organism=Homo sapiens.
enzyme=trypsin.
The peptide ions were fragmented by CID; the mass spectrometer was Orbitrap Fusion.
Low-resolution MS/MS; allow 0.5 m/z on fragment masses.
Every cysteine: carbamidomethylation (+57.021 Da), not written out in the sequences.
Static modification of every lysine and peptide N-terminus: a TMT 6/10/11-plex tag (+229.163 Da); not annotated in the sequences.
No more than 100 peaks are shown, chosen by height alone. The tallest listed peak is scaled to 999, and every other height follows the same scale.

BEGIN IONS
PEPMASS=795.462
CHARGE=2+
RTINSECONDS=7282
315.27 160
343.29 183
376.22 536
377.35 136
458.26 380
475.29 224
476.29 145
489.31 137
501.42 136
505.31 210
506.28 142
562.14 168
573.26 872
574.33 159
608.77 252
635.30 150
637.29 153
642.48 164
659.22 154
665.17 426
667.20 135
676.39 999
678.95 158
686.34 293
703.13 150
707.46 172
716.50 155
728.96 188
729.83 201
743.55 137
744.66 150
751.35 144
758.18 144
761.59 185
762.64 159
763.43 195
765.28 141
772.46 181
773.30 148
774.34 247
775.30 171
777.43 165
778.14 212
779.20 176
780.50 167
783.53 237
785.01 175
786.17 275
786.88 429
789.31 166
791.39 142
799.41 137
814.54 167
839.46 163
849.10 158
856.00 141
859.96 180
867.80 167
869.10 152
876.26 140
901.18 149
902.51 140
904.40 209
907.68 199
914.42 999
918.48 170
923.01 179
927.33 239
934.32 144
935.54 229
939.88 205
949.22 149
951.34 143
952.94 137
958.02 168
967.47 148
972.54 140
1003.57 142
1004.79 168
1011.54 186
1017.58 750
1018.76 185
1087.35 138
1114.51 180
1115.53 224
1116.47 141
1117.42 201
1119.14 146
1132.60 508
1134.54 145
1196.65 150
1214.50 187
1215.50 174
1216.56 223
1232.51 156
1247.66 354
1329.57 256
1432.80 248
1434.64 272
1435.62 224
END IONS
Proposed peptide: IDDLIDNSVK, high
PTMs: only the fixed ones
Chemical formula: C64[13C]8H122N14[15N]2O23
Bond coverage: 8 of 9
Protein: Calcium-dependent secretion activator 2 (CADPS2, Q86UW7)
Stretches of unproven order: N7-S8
Identified fragments:
315.27  a1
343.29  b1
376.22  y1
377.35  y1 M+1
458.26  b2
475.29  y2
573.26  b3
574.33  b3 M+1
676.39  y4
686.34  b4
774.34  y5-NH3
786.88  p-H2O^2
791.39  y5
799.41  b5
904.40  y6
914.42  b6
1017.58  y7
1018.76  y7 M+1
1115.53  b8
1116.47  b8 M+1
1132.60  y8
1247.66  y9